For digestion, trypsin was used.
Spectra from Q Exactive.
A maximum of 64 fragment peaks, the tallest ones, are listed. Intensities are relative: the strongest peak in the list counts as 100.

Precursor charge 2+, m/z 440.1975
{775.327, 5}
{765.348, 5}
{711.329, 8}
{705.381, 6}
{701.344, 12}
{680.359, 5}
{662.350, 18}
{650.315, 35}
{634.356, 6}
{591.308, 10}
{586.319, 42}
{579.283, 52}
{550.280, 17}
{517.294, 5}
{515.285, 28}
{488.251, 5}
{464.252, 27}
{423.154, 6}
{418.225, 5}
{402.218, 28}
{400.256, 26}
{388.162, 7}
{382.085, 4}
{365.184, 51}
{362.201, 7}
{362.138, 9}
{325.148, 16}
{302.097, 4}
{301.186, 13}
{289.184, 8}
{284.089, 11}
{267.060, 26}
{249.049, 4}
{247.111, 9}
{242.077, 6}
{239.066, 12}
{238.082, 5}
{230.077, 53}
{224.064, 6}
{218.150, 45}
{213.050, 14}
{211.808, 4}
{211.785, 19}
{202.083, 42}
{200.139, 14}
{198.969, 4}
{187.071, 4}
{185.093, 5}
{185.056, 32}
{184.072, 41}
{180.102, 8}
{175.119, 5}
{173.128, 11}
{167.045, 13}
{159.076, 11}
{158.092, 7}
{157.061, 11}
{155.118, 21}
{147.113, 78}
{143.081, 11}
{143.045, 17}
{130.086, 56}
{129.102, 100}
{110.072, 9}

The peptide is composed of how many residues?
8 residues in total.

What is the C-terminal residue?
Lysine [K].

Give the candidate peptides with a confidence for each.
NDADVM(ox)AK
Match confidence: 0.99

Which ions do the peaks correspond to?
* 129.102 = y1-H2O
* 130.086 = y1-NH3
* 147.113 = y1
* 200.139 = y2-H2O
* 202.083 = a2
* 213.050 = b2-NH3
* 218.150 = y2
* 230.077 = b2
* 284.089 = b3-NH3
* 301.186 = y3-CH4SO
* 302.097 = int(DAD)
* 362.138 = int(DVM(ox))
* 365.184 = y3
* 400.256 = y4-CH4SO
* 464.252 = y4
* 515.285 = y5-CH4SO
* 579.283 = y5
* 586.319 = y6-CH4SO
* 650.315 = y6
* 701.344 = y7-CH4SO
* 765.348 = y7

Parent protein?
UDP-N-acetylmuramoyl-L-alanyl-D-glutamate--2,6-diaminopimelate ligase (murE, Q03523), residues 264 to 271.

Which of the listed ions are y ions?
y1, y2, y3, y4, y5, y6 and y7.

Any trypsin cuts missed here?
None.

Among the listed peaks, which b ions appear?
b2.